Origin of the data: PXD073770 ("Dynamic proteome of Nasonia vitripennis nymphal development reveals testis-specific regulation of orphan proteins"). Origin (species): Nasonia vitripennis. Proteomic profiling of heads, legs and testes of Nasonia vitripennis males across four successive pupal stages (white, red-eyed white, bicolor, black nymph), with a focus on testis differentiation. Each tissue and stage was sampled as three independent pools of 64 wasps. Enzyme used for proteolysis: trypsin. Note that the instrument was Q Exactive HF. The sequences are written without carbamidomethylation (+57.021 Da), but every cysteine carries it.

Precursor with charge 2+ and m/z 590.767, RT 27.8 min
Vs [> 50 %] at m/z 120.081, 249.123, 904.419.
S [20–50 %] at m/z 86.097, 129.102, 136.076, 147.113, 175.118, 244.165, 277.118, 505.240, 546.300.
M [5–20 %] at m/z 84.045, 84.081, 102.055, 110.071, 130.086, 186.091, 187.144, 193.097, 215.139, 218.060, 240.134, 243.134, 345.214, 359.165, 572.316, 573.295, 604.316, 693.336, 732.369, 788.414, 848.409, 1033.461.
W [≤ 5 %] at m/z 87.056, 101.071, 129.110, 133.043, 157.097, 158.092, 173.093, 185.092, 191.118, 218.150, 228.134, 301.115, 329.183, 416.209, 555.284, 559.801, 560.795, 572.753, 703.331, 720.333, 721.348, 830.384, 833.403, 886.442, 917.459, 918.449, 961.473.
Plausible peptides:
1. FEGDQVCTPK: 99%
Share of listed intensity explained: 56% | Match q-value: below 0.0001 | Observed mass: 1179.519 Da
Marked peaks: 84.045 imm E-H2O, 84.081 imm K-NH3, 101.071 imm Q, 102.055 imm E, 120.081 imm F, 129.102 y1-H2O+, 130.086 y1-NH3+, 133.043 imm C(cam), 147.113 y1+, 228.134 int QV, 244.165 y2+, 249.123 a2+, 277.118 b2+, 301.115 int GDQ, 345.214 y3+, 505.240 y4+, 604.316 y5+, 732.369 y6+, 904.419 y8+, 1033.461 y9+